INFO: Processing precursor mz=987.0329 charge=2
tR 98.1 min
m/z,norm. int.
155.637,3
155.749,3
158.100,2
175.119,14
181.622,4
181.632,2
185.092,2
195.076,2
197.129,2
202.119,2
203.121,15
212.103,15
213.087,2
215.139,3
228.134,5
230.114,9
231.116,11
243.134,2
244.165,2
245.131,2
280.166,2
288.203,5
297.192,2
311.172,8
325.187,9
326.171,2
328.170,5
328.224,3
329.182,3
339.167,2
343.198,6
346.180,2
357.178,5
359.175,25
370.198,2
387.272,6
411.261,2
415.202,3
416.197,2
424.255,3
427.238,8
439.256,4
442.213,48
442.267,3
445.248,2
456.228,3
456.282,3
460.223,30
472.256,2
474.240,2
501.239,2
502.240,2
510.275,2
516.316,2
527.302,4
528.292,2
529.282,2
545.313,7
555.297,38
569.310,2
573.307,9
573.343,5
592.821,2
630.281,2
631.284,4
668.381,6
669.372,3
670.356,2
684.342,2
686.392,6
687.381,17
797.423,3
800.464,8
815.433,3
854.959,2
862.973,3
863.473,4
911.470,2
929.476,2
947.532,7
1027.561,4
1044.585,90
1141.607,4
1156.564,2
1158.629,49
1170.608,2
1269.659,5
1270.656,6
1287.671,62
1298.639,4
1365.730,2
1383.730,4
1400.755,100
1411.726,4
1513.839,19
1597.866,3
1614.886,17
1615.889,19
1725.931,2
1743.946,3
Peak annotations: {"y1": 175.119, "y2": 288.203, "y3": 387.272, "y4": 516.316, "y6": 687.381, "y7": 800.464, "y8": 947.532, "y9": 1044.585, "y10": 1158.629, "y11": 1287.671, "y12": 1400.755, "y13": 1513.839, "y14": 1614.886, "b2": 231.116, "b3": 359.175, "b4": 460.223, "b5": 573.307, "b6": 686.392, "b7": 815.433, "b8": 929.476, "y6-NH3": 670.356, "y9-NH3": 1027.561, "y10-NH3": 1141.607, "y11-NH3": 1270.656, "y12-NH3": 1383.730, "y14-NH3": 1597.866, "y15-NH3": 1725.931, "y15-H2O^2+": 862.973, "b4-H2O": 442.213, "b5-H2O": 555.297, "b6-H2O": 668.381, "b7-H2O": 797.423, "b8-H2O": 911.470, "b10-NH3": 1156.564, "b11-NH3": 1269.659, "a2": 203.121, "a5": 545.313, "internal-TI-H2O": 197.129, "internal-QT-CO": 202.119, "internal-NP": 212.103, "internal-TI": 215.139, "internal-VQ": 228.134, "internal-QT": 230.114, "internal-IE": 243.134, "internal-PF": 245.131, "internal-VQT-H2O": 311.172, "internal-QTI-H2O": 325.187, "internal-TII": 328.224, "internal-VQT": 329.182, "internal-IEN-H2O": 339.167, "internal-QTI": 343.198, "internal-IEN": 357.178, "internal-VQTI": 442.267, "internal-QTII": 456.282, "internal-NPFL": 472.256, "y15-H2O^2+ M+1": 863.473, "y14 M+1": 1615.889}
Sequence: MVQTIIENPFLNGEVIR
Confidence: 99%
Formula: C88H145N23O26S | Calculated mass: 1972.0452 Da | Explained intensity: 87% | Precursor neutral mass: 1972.051 Da

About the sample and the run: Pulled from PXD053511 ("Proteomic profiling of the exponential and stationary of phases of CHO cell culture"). The material is from Cricetulus griseus. Recorded for this sample: strain: CHO-K1GS (non-antibody producing); material: cell pellet; medium: CD FortiCHO with 4 mM L-glutamine; treatment: cycloheximide before harvest; dose: 100 µg/ml for 5 min; time: 96 h (exponential phase). The digest was prepared with trypsin. The fragmentation method was HCD, and the measurements were made on Orbitrap Eclipse.